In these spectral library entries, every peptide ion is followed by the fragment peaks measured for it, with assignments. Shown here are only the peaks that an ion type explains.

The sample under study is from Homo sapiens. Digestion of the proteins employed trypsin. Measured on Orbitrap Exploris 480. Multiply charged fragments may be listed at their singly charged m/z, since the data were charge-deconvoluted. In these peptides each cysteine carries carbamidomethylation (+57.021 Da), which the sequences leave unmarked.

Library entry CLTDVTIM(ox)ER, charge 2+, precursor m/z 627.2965
mz:175.119 relInt:78 ann:y1
mz:183.113 relInt:63 ann:VT-H2O internal
mz:187.144 relInt:10 ann:LT-CO internal
mz:201.123 relInt:12 ann:VT internal
mz:215.139 relInt:23 ann:LT internal
mz:217.082 relInt:22 ann:TD internal
mz:246.127 relInt:999 ann:a2
mz:274.122 relInt:267 ann:b2
mz:304.162 relInt:28 ann:y2
mz:316.151 relInt:14 ann:TDV internal
mz:357.159 relInt:23 ann:b3-H2O
mz:375.170 relInt:116 ann:b3
mz:387.199 relInt:19 ann:y3-CH4SO
mz:434.170 relInt:12 ann:y3-NH3
mz:451.197 relInt:56 ann:y3
mz:472.186 relInt:29 ann:b4-H2O
mz:490.197 relInt:77 ann:b4
mz:500.283 relInt:30 ann:y4-CH4SO
mz:561.270 relInt:23 ann:a5
mz:564.281 relInt:67 ann:y4
mz:571.254 relInt:13 ann:b5-H2O
mz:589.265 relInt:21 ann:b5
mz:601.331 relInt:126 ann:y5-CH4SO
mz:618.292 relInt:115 ann:p-H2O++
mz:665.329 relInt:283 ann:y5
mz:700.399 relInt:109 ann:y6-CH4SO
mz:764.397 relInt:146 ann:y6
mz:815.426 relInt:137 ann:y7-CH4SO
mz:879.424 relInt:197 ann:y7
mz:916.474 relInt:391 ann:y8-CH4SO
mz:962.467 relInt:36 ann:y8-H2O
mz:980.472 relInt:572 ann:y8
mz:1029.558 relInt:22 ann:y9-CH4SO
mz:1093.556 relInt:29 ann:y9
P(correct): 99%

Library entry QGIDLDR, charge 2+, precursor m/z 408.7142
mz:158.092 relInt:41 ann:a2
mz:168.077 relInt:126 ann:b2-H2O
mz:169.061 relInt:60 ann:b2-NH3
mz:175.119 relInt:270 ann:y1
mz:186.087 relInt:54 ann:b2
mz:201.123 relInt:35 ann:ID-CO internal
mz:229.118 relInt:40 ann:ID internal
mz:273.119 relInt:35 ann:y2-NH3
mz:281.161 relInt:32 ann:b3-H2O
mz:282.145 relInt:73 ann:b3-NH3
mz:290.146 relInt:201 ann:y2
mz:299.171 relInt:20 ann:b3
mz:316.174 relInt:27 ann:y5++
mz:396.188 relInt:86 ann:b4-H2O
mz:397.170 relInt:89 ann:b4-NH3
mz:399.709 relInt:999 ann:p-H2O++
mz:403.230 relInt:365 ann:y3
mz:500.246 relInt:64 ann:y4-H2O
mz:509.271 relInt:13 ann:b5-H2O
mz:518.257 relInt:693 ann:y4
mz:624.298 relInt:59 ann:b6-H2O
mz:631.341 relInt:140 ann:y5
mz:688.362 relInt:147 ann:y6
P(correct): 99%

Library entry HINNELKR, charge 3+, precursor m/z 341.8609
mz:110.071 relInt:999 ann:H immonium
mz:112.087 relInt:26 ann:R-NH3 immonium
mz:143.597 relInt:54 ann:y2-NH3++
mz:158.092 relInt:21 ann:y1-NH3
mz:175.119 relInt:462 ann:y1
mz:208.653 relInt:167 ann:y3++
mz:223.155 relInt:378 ann:a2
mz:228.134 relInt:27 ann:IN internal
mz:229.093 relInt:20 ann:NN internal
mz:251.150 relInt:269 ann:b2
mz:264.168 relInt:120 ann:y4-H2O++
mz:286.187 relInt:97 ann:y2-NH3
mz:296.130 relInt:20 ann:b5-NH3++
mz:303.214 relInt:482 ann:y2
mz:321.683 relInt:18 ann:y5-NH3++
mz:330.195 relInt:24 ann:y5++
mz:335.857 relInt:45 ann:p-H2O+++
mz:336.187 relInt:90 ann:p-NH3+++
mz:347.183 relInt:288 ann:b3-H2O
mz:365.193 relInt:163 ann:b3
mz:378.703 relInt:40 ann:y6-NH3++
mz:387.217 relInt:111 ann:y6++
mz:399.271 relInt:24 ann:y3-NH3
mz:416.298 relInt:375 ann:y3
mz:435.245 relInt:24 ann:y7-NH3++
mz:443.759 relInt:108 ann:y7++
mz:451.241 relInt:56 ann:a4
mz:462.209 relInt:39 ann:b4-NH3
mz:479.236 relInt:263 ann:b4
mz:527.330 relInt:89 ann:y4-H2O
mz:545.341 relInt:103 ann:y4
mz:580.283 relInt:23 ann:a5
mz:591.253 relInt:27 ann:b5-NH3
mz:608.278 relInt:127 ann:b5
mz:642.357 relInt:34 ann:y5-NH3
mz:659.383 relInt:61 ann:y5
mz:756.398 relInt:51 ann:y6-NH3
mz:773.426 relInt:87 ann:y6
P(correct): 99%

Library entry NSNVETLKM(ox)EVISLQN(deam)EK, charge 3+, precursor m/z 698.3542
mz:173.128 relInt:92 ann:IS-CO internal
mz:174.087 relInt:526 ann:a2
mz:185.056 relInt:123 ann:b2-NH3
mz:186.124 relInt:146 ann:NV-CO internal
mz:187.144 relInt:156 ann:TL-CO internal
mz:201.123 relInt:150 ann:IS internal
mz:202.082 relInt:999 ann:b2
mz:214.119 relInt:109 ann:NV internal
mz:215.139 relInt:111 ann:TL internal
mz:242.186 relInt:81 ann:LK internal
mz:258.145 relInt:476 ann:y2-H2O
mz:276.155 relInt:908 ann:y2
mz:298.115 relInt:93 ann:b3-H2O
mz:299.098 relInt:150 ann:b3-NH3
mz:316.125 relInt:301 ann:b3
mz:329.182 relInt:109 ann:SLQ internal
mz:391.182 relInt:565 ann:y3
mz:415.193 relInt:184 ann:b4
mz:444.208 relInt:118 ann:NVET internal
mz:501.230 relInt:126 ann:y4-H2O
mz:502.213 relInt:134 ann:y4-NH3
mz:504.250 relInt:103 ann:KM(ox)EV internal
mz:519.241 relInt:225 ann:y4
mz:573.261 relInt:118 ann:b10-NH3++
mz:581.774 relInt:111 ann:b10++
mz:632.324 relInt:191 ann:y5
mz:668.344 relInt:163 ann:y11++
mz:719.357 relInt:976 ann:y6
mz:775.411 relInt:180 ann:y13++
mz:807.931 relInt:74 ann:y14-CH4SO++
mz:830.924 relInt:113 ann:y14-H2O++
mz:832.441 relInt:942 ann:y7
mz:839.931 relInt:227 ann:y14++
mz:889.467 relInt:219 ann:y15++
mz:914.492 relInt:92 ann:y16-CH4SO++
mz:931.510 relInt:204 ann:y8
mz:937.481 relInt:212 ann:y16-H2O++
mz:946.488 relInt:228 ann:y16++
mz:990.003 relInt:91 ann:y17++
mz:1060.551 relInt:185 ann:y9
mz:1143.592 relInt:144 ann:y10-CH4SO
mz:1162.542 relInt:128 ann:b10
mz:1207.586 relInt:159 ann:y10
mz:1261.616 relInt:77 ann:b11
P(correct): 99%